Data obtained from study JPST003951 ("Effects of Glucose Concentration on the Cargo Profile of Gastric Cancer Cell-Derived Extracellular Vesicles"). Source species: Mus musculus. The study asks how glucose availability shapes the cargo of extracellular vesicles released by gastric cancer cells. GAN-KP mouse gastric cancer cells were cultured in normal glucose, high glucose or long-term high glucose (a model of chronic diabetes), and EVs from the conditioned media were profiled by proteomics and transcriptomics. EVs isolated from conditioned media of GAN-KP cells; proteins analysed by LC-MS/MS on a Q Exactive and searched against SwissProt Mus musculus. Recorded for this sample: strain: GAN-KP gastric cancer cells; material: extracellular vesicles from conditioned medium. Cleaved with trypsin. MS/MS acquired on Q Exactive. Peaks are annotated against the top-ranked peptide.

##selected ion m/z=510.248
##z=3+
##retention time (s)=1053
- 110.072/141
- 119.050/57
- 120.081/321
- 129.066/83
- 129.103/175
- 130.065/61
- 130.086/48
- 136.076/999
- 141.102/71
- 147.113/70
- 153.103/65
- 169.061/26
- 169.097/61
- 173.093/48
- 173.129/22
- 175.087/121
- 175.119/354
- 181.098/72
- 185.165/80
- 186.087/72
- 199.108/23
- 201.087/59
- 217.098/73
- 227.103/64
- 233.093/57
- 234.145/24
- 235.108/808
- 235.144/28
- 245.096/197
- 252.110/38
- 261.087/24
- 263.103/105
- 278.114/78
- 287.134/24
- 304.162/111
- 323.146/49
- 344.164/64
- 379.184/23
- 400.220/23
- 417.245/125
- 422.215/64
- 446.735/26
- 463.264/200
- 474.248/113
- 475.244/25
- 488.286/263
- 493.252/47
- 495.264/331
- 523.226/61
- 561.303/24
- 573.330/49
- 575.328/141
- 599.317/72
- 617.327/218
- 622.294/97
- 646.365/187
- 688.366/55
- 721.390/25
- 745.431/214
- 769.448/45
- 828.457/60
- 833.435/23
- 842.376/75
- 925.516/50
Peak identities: {"imm. Y": 136.076, "a2": 235.108, "y1": 175.119, "y9++": 495.264, "imm. F": 120.081, "y7": 745.431, "y9-CH4SO++": 463.264, "b2-H2O": 245.096, "y6": 646.365, "y5": 575.328, "b2": 263.103, "internal-YN": 278.114, "internal-GQ": 186.087, "internal-PM(ox)V": 344.164, "y8++": 446.735}
Best candidate: DFYNPM(ox)VASGQKR
Conf.: very high
Modifications: oxidation on M6
Calculated monoisotopic mass: 1527.7140 Da
Bond coverage: 7 of 12
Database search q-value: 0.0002
Taxon: Mus musculus
Stretches of unproven order: D1-F2, Y3-N4, S9-K12